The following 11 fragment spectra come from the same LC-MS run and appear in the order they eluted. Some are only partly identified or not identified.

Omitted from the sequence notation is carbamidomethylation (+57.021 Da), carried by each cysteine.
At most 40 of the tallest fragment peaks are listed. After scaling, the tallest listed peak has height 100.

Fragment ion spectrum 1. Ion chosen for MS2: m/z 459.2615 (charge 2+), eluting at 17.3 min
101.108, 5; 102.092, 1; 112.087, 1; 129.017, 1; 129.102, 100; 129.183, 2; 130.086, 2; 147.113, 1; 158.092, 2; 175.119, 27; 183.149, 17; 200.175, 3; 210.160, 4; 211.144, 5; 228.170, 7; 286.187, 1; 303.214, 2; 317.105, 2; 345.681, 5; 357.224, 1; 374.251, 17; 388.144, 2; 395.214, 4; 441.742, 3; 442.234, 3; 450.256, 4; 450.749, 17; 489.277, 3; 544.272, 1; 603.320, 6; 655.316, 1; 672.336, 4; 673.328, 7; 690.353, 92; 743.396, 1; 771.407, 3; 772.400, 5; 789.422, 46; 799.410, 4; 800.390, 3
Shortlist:
1. KVSNDAKR: 99%
Modifications: none
Monoisotopic mass: 916.5090 Da
Mass error: -0.6 ppm
Matched intensity: 66%
Bonds covered: 7 of 7
Protein's organism: Homo sapiens
Measured neutral mass: 916.508 Da
Ions assigned:
a1	101.108
R-NH3 immonium	112.087
y1-NH3	158.092
y1	175.119
a2	200.175
b2-H2O	210.160
b2-NH3	211.144
b2	228.170
y2-NH3	286.187
y2	303.214
y6^2	345.681
y3-NH3	357.224
y3	374.251
internal SNDA	388.144
y7^2	395.214
p-H2O^2	450.256
p-NH3^2	450.749
y4	489.277
b5	544.272
y5	603.320
y6-H2O	672.336
y6-NH3	673.328
y6	690.353
y7-H2O	771.407
y7-NH3	772.400
y7	789.422

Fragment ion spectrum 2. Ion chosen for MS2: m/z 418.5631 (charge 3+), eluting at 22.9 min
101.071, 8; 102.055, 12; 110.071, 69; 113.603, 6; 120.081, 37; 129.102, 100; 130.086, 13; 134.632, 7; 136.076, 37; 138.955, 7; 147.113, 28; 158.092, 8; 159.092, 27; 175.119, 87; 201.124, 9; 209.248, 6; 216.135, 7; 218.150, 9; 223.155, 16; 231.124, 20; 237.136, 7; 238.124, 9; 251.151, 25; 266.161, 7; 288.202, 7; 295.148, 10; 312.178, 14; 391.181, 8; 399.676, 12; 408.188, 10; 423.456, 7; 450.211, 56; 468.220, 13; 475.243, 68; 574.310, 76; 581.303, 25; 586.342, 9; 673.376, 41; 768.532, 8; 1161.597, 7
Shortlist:
1. DSKHIVVYHR: 99%
Modifications: none
Monoisotopic mass: 1252.6677 Da
Mass error: -0.1 ppm
Matched intensity: 61%
Bonds covered: 6 of 9
Protein's organism: Homo sapiens
Measured neutral mass: 1252.667 Da
Ions assigned:
H immonium	110.071
Y immonium	136.076
y1-NH3	158.092
y1	175.119
internal SK	216.135
internal HI-CO	223.155
y3^2	238.124
internal HI	251.151
internal KH	266.161
y2-NH3	295.148
y2	312.178
b4-H2O	450.211
b4	468.220
y3	475.243
y4	574.310
b5	581.303
y5	673.376

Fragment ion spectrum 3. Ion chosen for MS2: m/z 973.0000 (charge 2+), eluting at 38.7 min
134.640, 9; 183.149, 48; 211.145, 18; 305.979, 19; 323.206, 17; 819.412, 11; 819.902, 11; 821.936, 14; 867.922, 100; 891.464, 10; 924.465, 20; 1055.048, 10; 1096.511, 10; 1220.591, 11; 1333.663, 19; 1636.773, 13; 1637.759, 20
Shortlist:
1. TSNPLVLEEASASQAGSRK: 60%
Measured neutral mass: 1943.985 Da
Ions assigned:
y16^2	821.936
y9	891.464
y12	1220.591
y13	1333.663

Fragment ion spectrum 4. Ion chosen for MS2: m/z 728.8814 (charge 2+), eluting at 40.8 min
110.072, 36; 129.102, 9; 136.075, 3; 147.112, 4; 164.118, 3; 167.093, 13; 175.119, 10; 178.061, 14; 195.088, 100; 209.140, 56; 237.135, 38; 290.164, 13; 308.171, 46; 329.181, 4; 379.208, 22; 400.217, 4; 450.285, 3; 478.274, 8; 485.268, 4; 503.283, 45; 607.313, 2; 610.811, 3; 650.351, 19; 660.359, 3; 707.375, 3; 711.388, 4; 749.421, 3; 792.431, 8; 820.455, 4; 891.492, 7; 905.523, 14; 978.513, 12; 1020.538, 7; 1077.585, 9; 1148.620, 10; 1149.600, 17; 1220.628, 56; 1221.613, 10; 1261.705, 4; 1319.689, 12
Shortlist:
1. HVAEDLGKVFGER: 99%
Modifications: none
Monoisotopic mass: 1455.7470 Da
Mass error: +0.8 ppm
Matched intensity: 50%
Bonds covered: 8 of 12
Protein's organism: Homo sapiens
Measured neutral mass: 1455.748 Da
Ions assigned:
H immonium	110.072
y1	175.119
a2	209.140
b2	237.135
b3-H2O	290.164
b3	308.171
y5	607.313
y11^2	610.811
y12^2	660.359
y7	792.431
y8	905.523
y9	1020.538
y10	1149.600
y11	1220.628
y12	1319.689

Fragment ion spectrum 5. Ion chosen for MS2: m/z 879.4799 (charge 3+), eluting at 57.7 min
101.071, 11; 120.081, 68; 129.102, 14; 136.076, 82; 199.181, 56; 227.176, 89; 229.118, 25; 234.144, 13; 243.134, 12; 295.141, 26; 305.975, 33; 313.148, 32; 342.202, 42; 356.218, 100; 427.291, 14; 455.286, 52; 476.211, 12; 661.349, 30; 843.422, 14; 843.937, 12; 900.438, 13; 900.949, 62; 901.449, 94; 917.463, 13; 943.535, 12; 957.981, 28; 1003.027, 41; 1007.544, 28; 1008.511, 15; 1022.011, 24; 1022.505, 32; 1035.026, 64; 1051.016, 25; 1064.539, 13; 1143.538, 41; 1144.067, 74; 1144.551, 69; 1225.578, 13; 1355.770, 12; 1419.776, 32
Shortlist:
1. LLEVIPSQYSSPTTIATVM(+15.99)NLSKK: 90%
Modifications: oxidation on M19
Monoisotopic mass: 2635.4143 Da
Mass error: +1.4 ppm
Matched intensity: 48%
Bonds covered: 6 of 23
Protein's organism: Homo sapiens
Measured neutral mass: 2635.418 Da
Ions assigned:
Q immonium	101.071
y1-H2O	129.102
Y immonium	136.076
a2	199.181
b2	227.176
internal PSQ-H2O	295.141
internal PSQ	313.148
internal LEV	342.202
b3	356.218
a4	427.291
b4	455.286
internal PSQY	476.211
y19-CH4SO^2	1003.027
y9	1007.544
y19^2	1035.026
y13	1419.776

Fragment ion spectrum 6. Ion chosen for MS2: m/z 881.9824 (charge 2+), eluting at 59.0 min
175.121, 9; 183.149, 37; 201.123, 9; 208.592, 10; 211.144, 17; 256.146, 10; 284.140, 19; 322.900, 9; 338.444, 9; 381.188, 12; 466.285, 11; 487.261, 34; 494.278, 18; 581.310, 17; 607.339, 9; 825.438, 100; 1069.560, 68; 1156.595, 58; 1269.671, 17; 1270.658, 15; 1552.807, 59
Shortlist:
1. LPPWLSPGETVVPSQR: 90%
Modifications: none
Monoisotopic mass: 1761.9414 Da
Mass error: +5.0 ppm
Matched intensity: 88%
Bonds covered: 7 of 15
Protein's organism: Homo sapiens
Measured neutral mass: 1761.950 Da
Ions assigned:
y1	175.121
a2	183.149
internal LS	201.123
b2	211.144
internal PW-CO	256.146
internal PW	284.140
a4	466.285
y4	487.261
b4	494.278
internal PPWLS	581.310
y15^2	825.438
y10	1069.560
y11	1156.595
y12	1269.671
y14	1552.807

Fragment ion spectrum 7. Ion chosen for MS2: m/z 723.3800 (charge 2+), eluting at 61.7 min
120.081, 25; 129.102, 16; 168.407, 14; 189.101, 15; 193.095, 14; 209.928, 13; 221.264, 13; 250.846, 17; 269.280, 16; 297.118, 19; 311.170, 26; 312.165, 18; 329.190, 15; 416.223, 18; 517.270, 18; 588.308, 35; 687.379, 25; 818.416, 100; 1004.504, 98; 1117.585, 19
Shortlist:
1. AGSLLWMVATSPGR: 99%
Modifications: none
Monoisotopic mass: 1444.7497 Da
Mass error: -2.9 ppm
Matched intensity: 70%
Bonds covered: 7 of 13
Protein's organism: Homo sapiens
Measured neutral mass: 1444.745 Da
Ions assigned:
b4-H2O	311.170
y3-NH3	312.165
y3	329.190
y4	416.223
y5	517.270
y6	588.308
y7	687.379
y8	818.416
y9	1004.504
b11	1117.585

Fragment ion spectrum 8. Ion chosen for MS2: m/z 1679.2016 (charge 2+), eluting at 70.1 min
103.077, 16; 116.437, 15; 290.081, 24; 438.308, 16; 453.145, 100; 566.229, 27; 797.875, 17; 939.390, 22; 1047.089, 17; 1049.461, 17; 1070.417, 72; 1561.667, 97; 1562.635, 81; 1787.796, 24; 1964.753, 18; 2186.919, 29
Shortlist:
1. CEYLMELMTPAACPEPPPEAPTEDDHDEL: 90%
Modifications: only the fixed ones
Monoisotopic mass: 3356.3869 Da
Mass error: +0.5 ppm
Matched intensity: 51%
Bonds covered: 6 of 28
Protein's organism: Homo sapiens
Measured neutral mass: 3356.389 Da
Ions assigned:
b2	290.081
b3	453.145
b4	566.229
b7	939.390
y14	1561.667
y20	2186.919

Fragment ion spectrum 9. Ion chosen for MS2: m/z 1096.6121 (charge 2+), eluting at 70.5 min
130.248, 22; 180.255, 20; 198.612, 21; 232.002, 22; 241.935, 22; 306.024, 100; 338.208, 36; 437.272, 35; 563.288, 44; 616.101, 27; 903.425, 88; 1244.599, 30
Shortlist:
1. (-17.03)-QLIVLGNKVDLLPQDAPGYR: 60%
Measured neutral mass: 2191.210 Da
Ions assigned:
b3	338.208
b4	437.272
y5	563.288
y8	903.425

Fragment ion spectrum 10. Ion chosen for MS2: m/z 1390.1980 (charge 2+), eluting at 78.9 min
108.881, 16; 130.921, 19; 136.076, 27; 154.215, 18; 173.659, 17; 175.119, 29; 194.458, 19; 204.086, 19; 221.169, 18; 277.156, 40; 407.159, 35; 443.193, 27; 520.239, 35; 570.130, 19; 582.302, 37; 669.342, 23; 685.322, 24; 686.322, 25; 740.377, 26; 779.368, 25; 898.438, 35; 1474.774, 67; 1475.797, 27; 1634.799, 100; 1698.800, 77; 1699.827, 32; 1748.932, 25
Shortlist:
1. YLYDQLATICPIVM(+15.99)ALSAASPFYR: 90%
Modifications: oxidation on M14
Monoisotopic mass: 2778.3761 Da
Mass error: +1.9 ppm
Matched intensity: 45%
Bonds covered: 7 of 23
Protein's organism: Homo sapiens
Measured neutral mass: 2778.381 Da
Ions assigned:
Y immonium	136.076
y1	175.119
b2	277.156
internal YDQ	407.159
internal LYDQ	520.239
y4	582.302
y5	669.342
y6	740.377
b6-NH3	779.368
y8	898.438
y15	1698.800

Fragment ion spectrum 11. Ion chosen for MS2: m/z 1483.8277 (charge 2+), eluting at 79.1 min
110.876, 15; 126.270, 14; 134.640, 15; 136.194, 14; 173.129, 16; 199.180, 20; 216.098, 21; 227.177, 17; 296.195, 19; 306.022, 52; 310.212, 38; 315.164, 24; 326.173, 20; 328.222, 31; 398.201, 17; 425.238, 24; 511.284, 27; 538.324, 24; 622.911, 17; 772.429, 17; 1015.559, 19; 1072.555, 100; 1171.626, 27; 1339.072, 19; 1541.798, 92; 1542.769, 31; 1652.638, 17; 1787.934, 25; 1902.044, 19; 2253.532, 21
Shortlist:
1. LITVNTPDLVLFVGEALVGNEAVDQLVK: 90%
Modifications: none
Monoisotopic mass: 2965.6376 Da
Mass error: +1.1 ppm
Matched intensity: 57%
Bonds covered: 7 of 27
Protein's organism: Homo sapiens
Measured neutral mass: 2965.641 Da
Ions assigned:
a2	199.180
internal NT	216.098
b2	227.177
b3-H2O	310.212
internal TVN	315.164
b3	328.222
internal PDLV	425.238
internal PDLVL	538.324
y9	1015.559
y10	1072.555
y11	1171.626
y15	1541.798
y17	1787.934

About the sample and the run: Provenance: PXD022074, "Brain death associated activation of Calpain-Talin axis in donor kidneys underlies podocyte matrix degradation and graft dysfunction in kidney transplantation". Organism of origin: Homo sapiens. Experimental condition: run type: fraction series; material: kidney cortex biopsy, pooled; fraction: gel slice 10. Digestion of the proteins employed trypsin. The measurements were made on Q Exactive HF.